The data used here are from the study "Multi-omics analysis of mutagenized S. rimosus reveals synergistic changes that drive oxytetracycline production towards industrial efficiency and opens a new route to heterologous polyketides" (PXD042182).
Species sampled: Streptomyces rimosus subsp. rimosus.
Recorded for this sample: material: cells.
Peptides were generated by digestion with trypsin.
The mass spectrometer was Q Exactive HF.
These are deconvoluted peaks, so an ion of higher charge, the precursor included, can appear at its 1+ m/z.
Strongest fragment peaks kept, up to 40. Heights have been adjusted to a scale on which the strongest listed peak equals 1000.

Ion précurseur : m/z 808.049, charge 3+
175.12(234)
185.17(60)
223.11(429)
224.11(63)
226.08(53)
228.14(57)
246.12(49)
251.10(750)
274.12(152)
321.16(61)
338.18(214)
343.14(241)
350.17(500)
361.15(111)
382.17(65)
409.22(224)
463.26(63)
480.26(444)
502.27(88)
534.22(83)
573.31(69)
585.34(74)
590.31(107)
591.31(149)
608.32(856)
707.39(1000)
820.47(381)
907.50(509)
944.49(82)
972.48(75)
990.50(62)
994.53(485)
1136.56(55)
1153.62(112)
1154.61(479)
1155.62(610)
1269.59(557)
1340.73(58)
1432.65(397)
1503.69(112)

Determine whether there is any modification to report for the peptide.
Affirmative: carbamidomethylation on C14.

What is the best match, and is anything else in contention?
{"SYVLGASGPSAYDC[+57.0215]SSLVQAAYR": "99%"}

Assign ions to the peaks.
y1: 175.12
a2: 223.11
internal VQ: 228.14
b2: 251.10
y2-NH3: 321.16
y2: 338.18
b3: 350.17
y3: 409.22
b4: 463.26
y4: 480.26
b5-H2O: 502.27
internal PSAYD: 534.22
b6-H2O: 573.31
b6: 591.31
y5: 608.32
y6: 707.39
y7: 820.47
y8: 907.50
b11-H2O: 972.48
b11: 990.50
y9: 994.53
y10-H2O: 1136.56
y11: 1269.59
y12: 1432.65
y13: 1503.69

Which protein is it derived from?
Endopeptidase (SRIMR7_21915, A0ABY3Z3W2), residues 172 to 194.

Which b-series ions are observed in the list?
b2, b3, b4, b6 and b11.

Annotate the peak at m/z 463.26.
Peak at m/z 463.26, assigned b4: the first 4 residues (SYVL), charge 1+.

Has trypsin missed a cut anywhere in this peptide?
Missed sites: 0.